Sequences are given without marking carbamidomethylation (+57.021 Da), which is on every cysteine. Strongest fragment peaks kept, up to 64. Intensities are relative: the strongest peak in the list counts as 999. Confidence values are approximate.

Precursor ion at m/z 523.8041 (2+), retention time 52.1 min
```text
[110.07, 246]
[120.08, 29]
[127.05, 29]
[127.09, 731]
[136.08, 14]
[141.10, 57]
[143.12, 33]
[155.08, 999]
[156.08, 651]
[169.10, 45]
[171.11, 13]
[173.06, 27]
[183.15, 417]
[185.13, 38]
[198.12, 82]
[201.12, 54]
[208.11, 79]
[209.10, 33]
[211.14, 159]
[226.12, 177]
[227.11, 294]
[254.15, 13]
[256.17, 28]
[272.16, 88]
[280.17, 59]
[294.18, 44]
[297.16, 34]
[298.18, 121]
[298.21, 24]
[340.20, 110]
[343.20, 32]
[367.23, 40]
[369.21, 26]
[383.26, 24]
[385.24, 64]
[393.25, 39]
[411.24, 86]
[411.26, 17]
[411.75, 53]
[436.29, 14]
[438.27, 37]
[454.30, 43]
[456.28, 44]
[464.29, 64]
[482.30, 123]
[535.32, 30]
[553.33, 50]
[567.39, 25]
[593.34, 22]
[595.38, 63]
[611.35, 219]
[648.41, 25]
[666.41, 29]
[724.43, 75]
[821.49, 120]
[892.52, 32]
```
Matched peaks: y1 = 156.08 | y2 = 227.11 | y3 = 340.20 | y4 = 411.24 | y6 = 611.35 | y7 = 724.43 | y8 = 821.49 | y9 = 892.52 | b2 = 155.08 | b3 = 226.12 | y2-18 = 209.10 | y6-18 = 593.34 | b3-18 = 208.11 | a2 = 127.09 | a3 = 198.12 | internal-PA-28 = 141.10 | internal-PA = 169.10 | internal-PL-28 = 183.15 | internal-LA = 185.13 | internal-LS = 201.12 | internal-PL = 211.14 | internal-SLA-18 = 254.15 | internal-ALA = 256.17 | internal-SLA = 272.16 | internal-PLS-18 = 280.17 | internal-PLS = 298.18 | internal-LAL = 298.21 | internal-APLS = 369.21 | internal-LSLA = 385.24 | internal-PLSL = 411.26 | internal-PLSLA = 482.30 | internal-PLSLAL = 595.38 | imm. H = 110.07
Interpretation: GPAPLSLALAH (99%)
Formula: C48H79N13O13
Calculated mass: 1045.5920 Da
Precursor error: +1.5 ppm
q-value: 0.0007
Protein: Cytochrome b6-f complex iron-sulfur subunit (petC, Q31NV7)
Measured neutral mass: 1045.594 Da
Cleavage: one end was not made by the enzyme

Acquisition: The sample analysed here came from Synechococcus elongatus PCC 7942 = FACHB-805. Sample conditions: strain: PCC 7942; material: isolated thylakoid membranes; genotype: wild type; medium: BG11; treatment: growth light (40 µmol photons m-2 s-1); time: 14 days. The protease here was trypsin. Instrument used: Q Exactive.